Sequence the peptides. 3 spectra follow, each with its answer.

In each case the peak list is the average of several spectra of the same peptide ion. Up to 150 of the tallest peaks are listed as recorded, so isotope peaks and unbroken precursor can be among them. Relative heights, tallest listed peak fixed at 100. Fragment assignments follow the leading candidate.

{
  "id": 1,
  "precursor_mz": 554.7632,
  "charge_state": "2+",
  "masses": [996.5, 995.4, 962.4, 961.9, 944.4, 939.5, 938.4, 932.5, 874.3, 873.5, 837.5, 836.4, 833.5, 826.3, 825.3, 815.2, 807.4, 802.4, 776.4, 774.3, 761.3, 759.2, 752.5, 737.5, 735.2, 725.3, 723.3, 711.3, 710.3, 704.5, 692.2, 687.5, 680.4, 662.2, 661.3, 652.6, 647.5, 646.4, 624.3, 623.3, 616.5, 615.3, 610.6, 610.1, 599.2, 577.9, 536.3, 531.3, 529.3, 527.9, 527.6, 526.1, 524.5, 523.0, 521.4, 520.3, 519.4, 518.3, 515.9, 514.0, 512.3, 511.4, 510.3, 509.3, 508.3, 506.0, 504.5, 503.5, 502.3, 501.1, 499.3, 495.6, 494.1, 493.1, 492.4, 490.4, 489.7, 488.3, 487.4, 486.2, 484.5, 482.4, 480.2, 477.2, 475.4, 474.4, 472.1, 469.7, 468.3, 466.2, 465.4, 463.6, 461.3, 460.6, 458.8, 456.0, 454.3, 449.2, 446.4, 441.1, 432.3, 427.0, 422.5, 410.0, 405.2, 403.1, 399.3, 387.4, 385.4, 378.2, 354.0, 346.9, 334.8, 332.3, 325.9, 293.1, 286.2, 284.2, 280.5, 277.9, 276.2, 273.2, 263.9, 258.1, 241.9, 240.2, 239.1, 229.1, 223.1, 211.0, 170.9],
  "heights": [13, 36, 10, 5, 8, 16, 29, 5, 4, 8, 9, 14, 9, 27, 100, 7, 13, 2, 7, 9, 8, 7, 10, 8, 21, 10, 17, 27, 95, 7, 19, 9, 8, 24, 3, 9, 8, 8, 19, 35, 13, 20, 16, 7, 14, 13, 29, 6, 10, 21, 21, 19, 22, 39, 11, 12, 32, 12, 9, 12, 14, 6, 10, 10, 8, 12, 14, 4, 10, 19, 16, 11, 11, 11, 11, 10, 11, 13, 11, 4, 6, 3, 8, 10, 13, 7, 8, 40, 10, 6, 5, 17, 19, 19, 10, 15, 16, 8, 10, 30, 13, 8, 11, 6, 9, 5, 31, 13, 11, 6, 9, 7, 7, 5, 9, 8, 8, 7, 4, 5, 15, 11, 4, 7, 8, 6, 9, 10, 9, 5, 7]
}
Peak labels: 276.2 is y2; 405.2 is y3; 623.3 is y5; 710.3 is y6; 825.3 is y7; 938.4 is y8; 469.7 is y8++; 995.4 is y9; 284.2 is b3; 399.3 is b4; 486.2 is b5; 962.4 is b9; 258.1 is y2-H2O; 944.4 is b9-H2O; 624.3 is y5 M+1; 711.3 is y6 M+1; 826.3 is y7 M+1; 939.5 is y8 M+1; 996.5 is y9 M+1
Match: LGLDSAM[+15.9949]EEK [0.99]
Explained intensity: 30%; Bond coverage: 8 of 9

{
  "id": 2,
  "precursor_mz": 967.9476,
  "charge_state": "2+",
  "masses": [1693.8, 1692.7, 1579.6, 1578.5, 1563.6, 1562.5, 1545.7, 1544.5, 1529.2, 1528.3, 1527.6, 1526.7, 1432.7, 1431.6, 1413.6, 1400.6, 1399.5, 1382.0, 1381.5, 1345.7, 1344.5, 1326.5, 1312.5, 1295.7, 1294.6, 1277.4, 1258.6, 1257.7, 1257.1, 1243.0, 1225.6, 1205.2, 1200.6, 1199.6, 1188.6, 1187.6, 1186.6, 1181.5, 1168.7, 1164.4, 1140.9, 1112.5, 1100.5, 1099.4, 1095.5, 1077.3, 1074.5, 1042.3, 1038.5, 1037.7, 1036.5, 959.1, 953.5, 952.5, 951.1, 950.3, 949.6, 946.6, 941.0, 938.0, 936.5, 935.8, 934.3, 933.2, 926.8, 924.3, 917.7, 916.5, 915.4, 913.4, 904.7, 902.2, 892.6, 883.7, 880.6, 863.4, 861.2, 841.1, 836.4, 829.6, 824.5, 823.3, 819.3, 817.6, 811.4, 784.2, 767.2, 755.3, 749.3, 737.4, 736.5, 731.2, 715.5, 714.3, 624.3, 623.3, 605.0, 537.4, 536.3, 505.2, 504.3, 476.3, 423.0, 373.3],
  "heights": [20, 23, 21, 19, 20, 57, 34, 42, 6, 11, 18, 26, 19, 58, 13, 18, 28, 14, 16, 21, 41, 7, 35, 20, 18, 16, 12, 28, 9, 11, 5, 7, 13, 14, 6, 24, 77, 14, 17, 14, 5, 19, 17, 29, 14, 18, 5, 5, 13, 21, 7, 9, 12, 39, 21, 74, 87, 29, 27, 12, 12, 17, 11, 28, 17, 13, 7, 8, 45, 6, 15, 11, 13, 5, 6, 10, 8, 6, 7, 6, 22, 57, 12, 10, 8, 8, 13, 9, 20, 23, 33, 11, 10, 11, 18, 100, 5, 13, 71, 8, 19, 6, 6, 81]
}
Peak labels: 373.3 is y3; 536.3 is y4; 623.3 is y5; 736.5 is y6; 823.3 is y7; 952.5 is y8; 1099.4 is y9; 1186.6 is y10; 1257.7 is y11; 1344.5 is y12; 1431.6 is y13; 1578.5 is y14; 1692.7 is y15; 504.3 is b4; 749.3 is b7; 836.4 is b8; 1112.5 is b10; 1199.6 is b11; 1312.5 is b12; 1399.5 is b13; 1562.5 is b14; 1326.5 is y12-H2O; 1413.6 is y13-H2O; 731.2 is b7-H2O; 819.3 is b8-NH3; 1181.5 is b11-H2O; 1294.6 is b12-H2O; 1381.5 is b13-H2O; 1544.5 is b14-H2O; 476.3 is a4; 959.1 is precursor-H2O++; 505.2 is b4 M+1; 537.4 is y4 M+1; 624.3 is y5 M+1; 953.5 is y8 M+1; 1100.5 is y9 M+1; 1187.6 is y10 M+1; 1200.6 is b11 M+1; 1258.6 is y11 M+1; 1345.7 is y12 M+1; 1400.6 is b13 M+1; 1432.7 is y13 M+1; 1545.7 is b14-H2O M+1; 1563.6 is b14 M+1; 1579.6 is y14 M+1; 1693.8 is y15 M+1
Match: NQNFSSASFESLSYPTR [0.99]
Explained intensity: 59%; Bond coverage: 13 of 16

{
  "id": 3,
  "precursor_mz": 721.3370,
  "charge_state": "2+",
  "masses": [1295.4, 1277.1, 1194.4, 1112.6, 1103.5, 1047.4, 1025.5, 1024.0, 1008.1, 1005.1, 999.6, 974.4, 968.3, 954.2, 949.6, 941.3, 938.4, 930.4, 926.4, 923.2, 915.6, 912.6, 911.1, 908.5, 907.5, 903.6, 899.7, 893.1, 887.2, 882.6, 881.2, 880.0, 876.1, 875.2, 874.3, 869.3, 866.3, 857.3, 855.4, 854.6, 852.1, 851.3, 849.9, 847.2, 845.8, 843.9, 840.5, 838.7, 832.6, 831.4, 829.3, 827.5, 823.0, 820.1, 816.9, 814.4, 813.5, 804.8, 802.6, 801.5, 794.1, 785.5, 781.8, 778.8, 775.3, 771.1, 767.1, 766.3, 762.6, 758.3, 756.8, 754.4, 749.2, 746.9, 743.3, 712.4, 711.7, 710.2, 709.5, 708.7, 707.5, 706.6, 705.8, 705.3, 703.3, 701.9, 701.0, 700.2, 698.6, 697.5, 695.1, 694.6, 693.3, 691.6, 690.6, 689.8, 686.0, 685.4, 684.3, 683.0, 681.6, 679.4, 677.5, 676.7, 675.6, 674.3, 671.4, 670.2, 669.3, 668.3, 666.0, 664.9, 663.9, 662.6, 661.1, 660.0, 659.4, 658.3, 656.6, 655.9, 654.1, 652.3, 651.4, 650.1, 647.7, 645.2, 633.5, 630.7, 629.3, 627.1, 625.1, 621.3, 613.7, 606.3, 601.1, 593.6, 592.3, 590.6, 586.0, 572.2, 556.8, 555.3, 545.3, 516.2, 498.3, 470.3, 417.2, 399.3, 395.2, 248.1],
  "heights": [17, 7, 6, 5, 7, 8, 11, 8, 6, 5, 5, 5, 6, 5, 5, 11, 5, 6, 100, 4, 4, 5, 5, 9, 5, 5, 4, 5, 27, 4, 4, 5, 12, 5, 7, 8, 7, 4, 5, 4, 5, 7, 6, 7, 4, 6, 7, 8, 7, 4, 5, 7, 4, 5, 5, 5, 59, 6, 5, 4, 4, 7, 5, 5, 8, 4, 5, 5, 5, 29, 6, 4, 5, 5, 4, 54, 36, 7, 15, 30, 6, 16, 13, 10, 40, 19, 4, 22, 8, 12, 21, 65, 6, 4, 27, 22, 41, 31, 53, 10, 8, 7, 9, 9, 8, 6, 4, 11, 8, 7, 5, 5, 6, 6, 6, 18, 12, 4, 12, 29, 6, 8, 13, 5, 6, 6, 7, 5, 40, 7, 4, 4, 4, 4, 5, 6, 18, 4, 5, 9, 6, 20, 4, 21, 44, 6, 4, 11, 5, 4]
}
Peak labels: 248.1 is y2; 395.2 is y3; 555.3 is y4; 684.3 is y5; 813.5 is y6; 926.4 is y7; 1025.5 is y8; 1112.6 is y9; 592.3 is y10++; 417.2 is b4; 516.2 is b5; 629.3 is b6; 758.3 is b7; 1047.4 is b9; 1194.4 is b10; 1295.4 is b11; 498.3 is b5-H2O; 712.4 is precursor-H2O++; 685.4 is y5 M+1; 814.4 is y6 M+1
Match: Q[-17.0265]FASVLEEC[+57.0215]FTK [0.99]
Explained intensity: 32%; Bond coverage: 10 of 11

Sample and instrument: The specimen is from Schizosaccharomyces pombe. The fragments were produced by CID. Fragment tolerance: 0.5 m/z.